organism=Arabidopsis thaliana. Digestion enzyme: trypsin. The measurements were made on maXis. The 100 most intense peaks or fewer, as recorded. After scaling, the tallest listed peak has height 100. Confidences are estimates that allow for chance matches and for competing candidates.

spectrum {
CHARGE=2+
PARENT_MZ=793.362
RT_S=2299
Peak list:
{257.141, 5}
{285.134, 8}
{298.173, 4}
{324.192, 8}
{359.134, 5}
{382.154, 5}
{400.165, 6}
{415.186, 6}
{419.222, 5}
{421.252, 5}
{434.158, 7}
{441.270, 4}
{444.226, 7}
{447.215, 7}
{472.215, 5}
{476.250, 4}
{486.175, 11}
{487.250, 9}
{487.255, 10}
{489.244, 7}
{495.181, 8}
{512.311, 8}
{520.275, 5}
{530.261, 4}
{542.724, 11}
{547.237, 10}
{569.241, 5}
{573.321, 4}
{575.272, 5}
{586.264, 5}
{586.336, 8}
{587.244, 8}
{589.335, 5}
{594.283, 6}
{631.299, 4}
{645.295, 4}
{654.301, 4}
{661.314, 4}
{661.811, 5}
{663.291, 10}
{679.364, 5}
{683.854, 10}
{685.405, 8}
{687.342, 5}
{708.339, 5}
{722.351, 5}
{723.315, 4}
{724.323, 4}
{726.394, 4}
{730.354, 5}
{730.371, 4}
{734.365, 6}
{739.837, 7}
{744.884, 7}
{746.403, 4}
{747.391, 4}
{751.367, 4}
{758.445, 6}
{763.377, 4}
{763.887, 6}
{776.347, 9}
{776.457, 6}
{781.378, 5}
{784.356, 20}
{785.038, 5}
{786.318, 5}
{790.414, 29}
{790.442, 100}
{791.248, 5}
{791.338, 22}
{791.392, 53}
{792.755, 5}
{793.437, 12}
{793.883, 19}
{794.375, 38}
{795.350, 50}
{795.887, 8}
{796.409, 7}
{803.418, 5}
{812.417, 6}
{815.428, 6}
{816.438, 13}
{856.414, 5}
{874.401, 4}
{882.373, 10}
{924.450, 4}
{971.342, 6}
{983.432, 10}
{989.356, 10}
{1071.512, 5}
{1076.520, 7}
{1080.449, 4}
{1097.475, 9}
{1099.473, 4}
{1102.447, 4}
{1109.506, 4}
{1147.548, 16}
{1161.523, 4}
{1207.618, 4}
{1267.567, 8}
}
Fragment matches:
| m/z | ion |
|---|---|
| 447.215 | y4 |
| 594.283 | y5 +F |
| 722.351 | y6 +Q |
| 882.373 | y7 +C[Carbamidomethyl] |
| 983.432 | y8 +T |
| 1097.475 | y9 +N |
| 1267.567 | y11 +GL |
| 489.244 | b5 |
| 1080.449 | y9-NH3 |
| 359.134 | b4-NH3 |
| 472.215 | b5-NH3 |
| 586.264 | b6-NH3 |
| 784.356 | prec-H2O++ |
Top hit: GNFGLNTC[Carbamidomethyl]QFNEGK (probable)
Modified residues: carbamidomethylation on C8 | Elemental formula: C67H100N20O23S | Matched intensity: 11% | Cleavages seen: 7 of 13 | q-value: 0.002 | Residues the ladder does not order: G1-F3, G4-L5, N11-K14